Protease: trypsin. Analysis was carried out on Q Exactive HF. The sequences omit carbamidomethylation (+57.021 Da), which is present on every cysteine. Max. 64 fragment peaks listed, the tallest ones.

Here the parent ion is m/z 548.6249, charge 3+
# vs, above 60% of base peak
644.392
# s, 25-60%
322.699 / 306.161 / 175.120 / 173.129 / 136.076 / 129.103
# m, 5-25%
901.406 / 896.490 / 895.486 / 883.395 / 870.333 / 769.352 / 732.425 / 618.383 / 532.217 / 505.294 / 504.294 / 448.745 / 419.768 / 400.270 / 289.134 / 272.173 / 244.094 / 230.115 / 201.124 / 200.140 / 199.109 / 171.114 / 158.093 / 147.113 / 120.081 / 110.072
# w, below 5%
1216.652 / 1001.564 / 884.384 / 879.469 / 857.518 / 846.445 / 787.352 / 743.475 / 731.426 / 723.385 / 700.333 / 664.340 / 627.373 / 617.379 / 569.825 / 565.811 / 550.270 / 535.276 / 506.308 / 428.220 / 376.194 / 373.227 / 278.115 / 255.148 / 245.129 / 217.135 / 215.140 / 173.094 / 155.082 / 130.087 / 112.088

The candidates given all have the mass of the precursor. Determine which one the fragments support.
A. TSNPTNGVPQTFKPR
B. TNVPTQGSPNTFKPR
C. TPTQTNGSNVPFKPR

C, TPTQTNGSNVPFKPR.

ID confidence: very high, 99%
Fragment matches:
y1: 175.120
y2: 272.173
y3: 400.270
y5: 644.392
y5 2+: 322.699
y9: 1001.564
y11: 1216.652
y13 2+: 723.385
b2: 199.109
b4: 428.220
b7: 700.333
b9: 901.406
y1-NH3: 158.093
y2-NH3: 255.148
y5-NH3: 627.373
y12-NH3 2+: 664.340
b8-H2O: 769.352
b9-H2O: 883.395
b9-NH3: 884.384
a2: 171.114
int(PF-CO): 217.135
int(TQ): 230.115
int(PF): 245.129
int(PFK): 373.227
imm R-NH3: 112.088
imm F: 120.081